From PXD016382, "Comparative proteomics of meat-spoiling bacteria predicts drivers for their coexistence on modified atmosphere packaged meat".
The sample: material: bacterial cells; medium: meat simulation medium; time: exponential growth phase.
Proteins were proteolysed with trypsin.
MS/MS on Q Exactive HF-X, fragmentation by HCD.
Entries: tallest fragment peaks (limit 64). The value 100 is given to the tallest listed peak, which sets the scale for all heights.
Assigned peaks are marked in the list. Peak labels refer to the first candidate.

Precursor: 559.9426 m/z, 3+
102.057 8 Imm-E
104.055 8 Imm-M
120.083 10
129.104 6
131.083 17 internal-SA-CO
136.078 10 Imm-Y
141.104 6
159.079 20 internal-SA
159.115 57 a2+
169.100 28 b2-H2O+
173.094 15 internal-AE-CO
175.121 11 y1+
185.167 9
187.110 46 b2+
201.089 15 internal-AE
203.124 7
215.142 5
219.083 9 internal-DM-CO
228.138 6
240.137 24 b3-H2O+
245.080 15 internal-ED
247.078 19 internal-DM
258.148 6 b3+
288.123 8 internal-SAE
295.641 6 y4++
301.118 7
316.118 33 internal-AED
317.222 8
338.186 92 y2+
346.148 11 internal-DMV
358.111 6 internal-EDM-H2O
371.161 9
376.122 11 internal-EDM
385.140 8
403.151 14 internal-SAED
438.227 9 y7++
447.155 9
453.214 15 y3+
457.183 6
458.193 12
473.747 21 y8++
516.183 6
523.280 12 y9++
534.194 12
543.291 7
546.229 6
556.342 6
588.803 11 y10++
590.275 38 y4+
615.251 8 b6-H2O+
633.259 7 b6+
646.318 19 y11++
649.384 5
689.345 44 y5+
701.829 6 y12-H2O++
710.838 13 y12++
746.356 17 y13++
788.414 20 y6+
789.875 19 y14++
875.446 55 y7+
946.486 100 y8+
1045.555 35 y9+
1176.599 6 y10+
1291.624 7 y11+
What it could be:
- VSAEDMVASVVHDYR (almost certain)
Modified residues: none
Formula: C71H112N20O25S
Error: +13.8 ppm
Matched intensity: 86%
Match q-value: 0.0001
Observed mass: 1676.806 Da